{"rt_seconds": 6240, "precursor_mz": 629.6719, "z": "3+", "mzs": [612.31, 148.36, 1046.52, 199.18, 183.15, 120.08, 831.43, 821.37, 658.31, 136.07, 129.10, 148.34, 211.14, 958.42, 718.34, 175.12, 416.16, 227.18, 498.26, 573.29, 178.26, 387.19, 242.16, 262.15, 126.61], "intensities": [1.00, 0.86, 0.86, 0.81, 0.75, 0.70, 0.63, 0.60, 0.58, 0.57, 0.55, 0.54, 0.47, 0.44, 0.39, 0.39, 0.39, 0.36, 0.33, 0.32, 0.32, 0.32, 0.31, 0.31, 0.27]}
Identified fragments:
ion	m/z
y1	175.12
y5	658.31
y6	821.37
y7	958.42
b2	227.18
a2	199.18
F immonium	120.08
Y immonium	136.07
Peptide: ILLIFSELHYPQEER
How sure: 0.90
Modifications: none
Theoretical neutral mass: 1885.9938 Da
Cleavages seen: 5 of 14
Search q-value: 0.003
Measured neutral mass: 1885.994 Da
Stretches of unproven order: L3-L8, P11-E14

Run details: Experimental condition: organism: Saccharomyces cerevisiae. The peptides result from digestion with trypsin. The fragments were produced by HCD.